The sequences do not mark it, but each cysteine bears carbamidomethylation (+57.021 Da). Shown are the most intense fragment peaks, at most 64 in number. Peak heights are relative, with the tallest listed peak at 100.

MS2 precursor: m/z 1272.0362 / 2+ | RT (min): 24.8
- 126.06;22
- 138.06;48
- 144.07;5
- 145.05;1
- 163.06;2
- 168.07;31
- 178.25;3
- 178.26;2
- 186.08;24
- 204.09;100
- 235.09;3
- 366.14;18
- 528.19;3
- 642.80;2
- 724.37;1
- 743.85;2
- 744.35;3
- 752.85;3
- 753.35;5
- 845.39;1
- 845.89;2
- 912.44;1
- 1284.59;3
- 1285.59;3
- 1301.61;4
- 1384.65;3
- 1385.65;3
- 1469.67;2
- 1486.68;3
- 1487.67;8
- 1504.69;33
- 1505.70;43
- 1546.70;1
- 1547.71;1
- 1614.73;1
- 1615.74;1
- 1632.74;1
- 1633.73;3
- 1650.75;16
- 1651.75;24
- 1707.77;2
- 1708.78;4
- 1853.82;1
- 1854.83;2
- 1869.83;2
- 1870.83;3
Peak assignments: HexNAc fragment oxonium 138.06; HexNAc fragment oxonium 144.07; HexNAc-2H2O oxonium 168.07; HexNAc-H2O oxonium 186.08; HexNAc oxonium 204.09; y2 235.09; HexHexNAc oxonium 366.14; Hex2HexNAc oxonium 528.19; y6 724.37; Y1^2+ 752.85; Y1^2+ iso1 753.35; y8 912.44; Y0 1301.61; Y1 1504.69; Y1 iso1 1505.70; Y1+Fuc 1650.75; Y1+Fuc iso1 1651.75; Y2 1707.77; Y2 iso1 1708.78; Y2+Fuc 1853.82; Y2+Fuc iso1 1854.83; Y3 1869.83; Y3 iso1 1870.83
Likeliest peptide: QFN[+1241.4545]STFRSVSE
Chance of being right: 90%
Modified residues: an N-glycan of composition HexNAc3Hex3Fuc1 on N3
Molecular formula: C104H163N19O54
Calculated mass: 2542.0593 Da
Precursor error: -0.6 ppm
Share of listed intensity explained: 84%
Cleavages seen: 3 of 10
Measured neutral mass: 2542.058 Da

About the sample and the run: Organism(s): Homo sapiens. The protease used was Glu-C. Tandem mass spectra were obtained on Orbitrap Fusion Lumos by means of HCD fragmentation.